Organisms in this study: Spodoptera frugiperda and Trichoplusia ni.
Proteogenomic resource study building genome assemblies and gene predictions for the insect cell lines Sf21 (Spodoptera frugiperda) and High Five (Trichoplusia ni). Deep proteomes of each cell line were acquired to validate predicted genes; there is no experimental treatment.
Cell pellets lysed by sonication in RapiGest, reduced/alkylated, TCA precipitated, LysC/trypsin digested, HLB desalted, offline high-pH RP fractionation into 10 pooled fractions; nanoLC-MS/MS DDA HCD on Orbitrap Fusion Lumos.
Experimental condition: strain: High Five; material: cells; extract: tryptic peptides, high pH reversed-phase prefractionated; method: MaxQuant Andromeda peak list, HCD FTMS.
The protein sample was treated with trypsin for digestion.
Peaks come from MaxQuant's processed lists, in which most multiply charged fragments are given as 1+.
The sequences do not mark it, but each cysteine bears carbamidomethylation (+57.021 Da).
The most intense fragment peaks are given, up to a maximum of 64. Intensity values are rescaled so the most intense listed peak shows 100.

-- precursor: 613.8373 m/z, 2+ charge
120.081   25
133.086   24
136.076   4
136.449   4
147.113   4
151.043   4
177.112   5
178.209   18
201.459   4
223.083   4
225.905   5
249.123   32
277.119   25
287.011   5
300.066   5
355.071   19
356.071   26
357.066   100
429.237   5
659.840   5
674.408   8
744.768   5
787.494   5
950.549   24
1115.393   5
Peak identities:
  147.113 y(1)+
  674.408 y(6)+
  787.494 y(7)+
  950.549 y(8)+
  277.119 b(2)+
  249.123 a(2)+
  429.237 int. IDSL
  120.081 F immonium
  136.076 Y immonium
Peptide matches:
  FEYIDSLLVK (prob. 90%)
Error: +0.5 ppm
Bond coverage: 4 of 9
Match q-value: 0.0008
From protein: Midasin (LOC113494871, A0A7E5VLK3)
Position in protein: 2189-2198
Organism: Trichoplusia ni